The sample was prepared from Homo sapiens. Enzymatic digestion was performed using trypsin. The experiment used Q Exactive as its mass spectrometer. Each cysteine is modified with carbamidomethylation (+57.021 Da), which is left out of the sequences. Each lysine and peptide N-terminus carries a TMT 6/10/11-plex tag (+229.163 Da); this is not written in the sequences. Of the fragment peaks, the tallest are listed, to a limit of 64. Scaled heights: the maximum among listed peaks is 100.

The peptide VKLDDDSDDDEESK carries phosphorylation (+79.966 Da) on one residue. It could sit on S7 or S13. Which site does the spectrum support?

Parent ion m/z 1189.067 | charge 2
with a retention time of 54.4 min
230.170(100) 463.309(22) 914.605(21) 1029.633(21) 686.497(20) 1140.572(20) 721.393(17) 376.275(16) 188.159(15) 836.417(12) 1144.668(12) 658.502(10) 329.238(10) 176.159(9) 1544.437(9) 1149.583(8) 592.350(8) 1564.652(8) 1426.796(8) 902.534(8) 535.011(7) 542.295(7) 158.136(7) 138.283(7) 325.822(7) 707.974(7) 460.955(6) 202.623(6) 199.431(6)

The modification is located at S7, i.e. VKLDDDS[Phospho]DDDEESK. The ion evidence from y2 at 463.309, y4 at 721.393 and y5 at 836.417 matches a modified S7 and not a modification on S13.

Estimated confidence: 0.99
Peaks accounted for:
376.275,y1
463.309,y2
592.350,y3
721.393,y4
836.417,y5
329.238,b1
686.497,b2
914.605,b4
1029.633,b5
1144.668,b6
658.502,a2
230.170,cleaved tag